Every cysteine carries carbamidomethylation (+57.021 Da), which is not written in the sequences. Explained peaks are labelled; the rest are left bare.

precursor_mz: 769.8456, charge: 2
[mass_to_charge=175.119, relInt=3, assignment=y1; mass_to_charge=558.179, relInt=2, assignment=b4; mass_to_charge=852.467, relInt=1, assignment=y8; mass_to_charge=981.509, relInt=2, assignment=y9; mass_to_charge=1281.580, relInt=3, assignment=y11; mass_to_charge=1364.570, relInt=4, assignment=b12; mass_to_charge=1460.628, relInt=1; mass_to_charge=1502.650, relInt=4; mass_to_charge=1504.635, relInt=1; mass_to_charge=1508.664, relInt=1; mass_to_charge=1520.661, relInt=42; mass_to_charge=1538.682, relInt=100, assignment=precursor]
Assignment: QEYDESGPSIVHR, carrying a sodium ion in place of a proton (+21.982 Da) at an undetermined site (prob. 40%)
Observed mass: 1537.677 Da

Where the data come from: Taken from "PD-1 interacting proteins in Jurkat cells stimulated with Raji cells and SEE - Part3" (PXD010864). Derived from Homo sapiens. Experimental condition: strain: Jurkat T cells with Raji B cells; material: cell lysate; extract: Strep-Tactin affinity purification of PD-1 complexes. The digestion used trypsin. Mass spectrometer: Orbitrap Fusion Lumos. Fragment peaks have been charge-reduced to 1+ wherever their charge could be determined.